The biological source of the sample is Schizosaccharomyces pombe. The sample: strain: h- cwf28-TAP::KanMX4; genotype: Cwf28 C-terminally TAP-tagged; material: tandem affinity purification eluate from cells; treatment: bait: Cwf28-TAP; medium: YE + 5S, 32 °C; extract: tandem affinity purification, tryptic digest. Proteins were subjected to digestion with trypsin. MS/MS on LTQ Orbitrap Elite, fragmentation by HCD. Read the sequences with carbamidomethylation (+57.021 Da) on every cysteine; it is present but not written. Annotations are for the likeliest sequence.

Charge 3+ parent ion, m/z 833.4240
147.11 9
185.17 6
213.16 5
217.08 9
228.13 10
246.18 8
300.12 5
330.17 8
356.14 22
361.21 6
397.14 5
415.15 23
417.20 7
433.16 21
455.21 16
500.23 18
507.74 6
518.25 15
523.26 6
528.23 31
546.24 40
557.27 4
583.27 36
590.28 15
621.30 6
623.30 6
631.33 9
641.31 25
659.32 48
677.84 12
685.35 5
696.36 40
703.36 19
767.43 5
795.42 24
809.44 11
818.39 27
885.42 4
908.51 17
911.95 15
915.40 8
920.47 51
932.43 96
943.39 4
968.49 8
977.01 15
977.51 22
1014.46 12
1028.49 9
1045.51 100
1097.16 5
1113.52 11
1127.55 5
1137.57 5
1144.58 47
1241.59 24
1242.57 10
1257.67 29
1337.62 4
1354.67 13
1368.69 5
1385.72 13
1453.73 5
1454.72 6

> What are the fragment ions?
- y9, 1045.51
- y8, 932.43
- y16^2+, 920.47
- b6, 659.32
- y10, 1144.58
- int(PEEVQL), 696.36
- b5, 546.24
- int(PEEVQ), 583.27
- b5-18, 528.23
- y11, 1257.67
- y7, 818.39
- b6-18, 641.31
- b11, 1241.59
- b4-18, 415.15
- y17^2+ isotope, 977.51
- int(PEE), 356.14
- b4, 433.16
- y6, 703.36
- int(PEEV), 455.21
- y16-17^2+, 911.95
- y17^2+, 977.01
- y5, 590.28
- a5, 518.25
- y12, 1385.72
- b12, 1354.67
- b9, 1014.46
- b10, 1113.52
- int(VQ), 228.13
- y9-17, 1028.49
- a6, 631.33
- b2, 217.08
- y1, 147.11
- y2, 246.18
- y17-17^2+, 968.49
- int(TDI), 330.17
- y8-17, 915.40
- int(STDI), 417.20
- y3, 361.21
- y9^2+, 523.26
- int(LV-28), 185.17
- int(LV), 213.16
- y12-17, 1368.69
- b13, 1453.73
- y6-18, 685.35
- b3-18, 300.12
- y10-17, 1127.55
- b8, 885.42

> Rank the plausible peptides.
ESTDILPEEVQLVLNDLNDDVK, 98%

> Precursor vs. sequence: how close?
Computed m/z 833.4218, giving +2.7 ppm error.

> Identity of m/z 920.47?
The identity of the m/z 920.47 peak is y16^2+: the last 16 residues (PEEVQLVLNDLNDDVK), charge 2+.